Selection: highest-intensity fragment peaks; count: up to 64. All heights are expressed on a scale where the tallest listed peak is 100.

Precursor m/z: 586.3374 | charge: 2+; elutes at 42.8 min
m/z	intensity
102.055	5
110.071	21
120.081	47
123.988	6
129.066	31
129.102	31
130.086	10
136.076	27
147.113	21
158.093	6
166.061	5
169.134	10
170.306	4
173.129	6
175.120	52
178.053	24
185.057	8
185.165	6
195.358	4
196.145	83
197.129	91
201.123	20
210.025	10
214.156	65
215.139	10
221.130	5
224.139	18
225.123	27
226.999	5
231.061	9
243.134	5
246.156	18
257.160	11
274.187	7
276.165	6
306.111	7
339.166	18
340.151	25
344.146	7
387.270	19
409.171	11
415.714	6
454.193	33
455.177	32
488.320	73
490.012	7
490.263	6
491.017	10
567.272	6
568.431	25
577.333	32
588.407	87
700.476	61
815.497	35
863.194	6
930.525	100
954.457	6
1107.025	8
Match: QIDDIVTLVR - 99%
PTMs: none
Formula: C51H90N14O17
Monoisotopic mass: 1170.6608 Da
Precursor mass error: -0.5 ppm
Precursor neutral mass: 1170.660 Da
Fragment assignments:
102.055	5	?
110.071	21	?
120.081	47	?
123.988	6	?
129.066	31	?
129.102	31	?
130.086	10	?
136.076	27	?
147.113	21	?
158.093	6	y1-NH3
166.061	5	?
169.134	10	?
170.306	4	?
173.129	6	internal-VT-CO
175.120	52	y1
178.053	24	?
185.057	8	?
185.165	6	?
195.358	4	?
196.145	83	?
197.129	91	internal-TL-H2O
201.123	20	internal-VT
210.025	10	?
214.156	65	a2
215.139	10	internal-TL
221.130	5	?
224.139	18	b2-H2O
225.123	27	b2-NH3
226.999	5	?
231.061	9	internal-DD
243.134	5	?
246.156	18	?
257.160	11	y2-NH3
274.187	7	y2
276.165	6	?
306.111	7	?
339.166	18	b3-H2O
340.151	25	b3-NH3
344.146	7	internal-IDD
387.270	19	y3
409.171	11	?
415.714	6	?
454.193	33	b4-H2O
455.177	32	b4-NH3
488.320	73	y4
490.012	7	?
490.263	6	?
491.017	10	?
567.272	6	b5-H2O
568.431	25	?
577.333	32	precursor-H2O++
588.407	87	?
700.476	61	y6
815.497	35	y7
863.194	6	?
930.525	100	y8
954.457	6	?
1107.025	8	?

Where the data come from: Sampled organism(s): Homo sapiens. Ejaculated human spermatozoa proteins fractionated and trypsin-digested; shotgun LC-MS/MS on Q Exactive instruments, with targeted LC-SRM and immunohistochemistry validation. Experimental condition: material: ejaculated spermatozoa. Proteolytic enzyme: trypsin. Tandem mass spectra were obtained by HCD.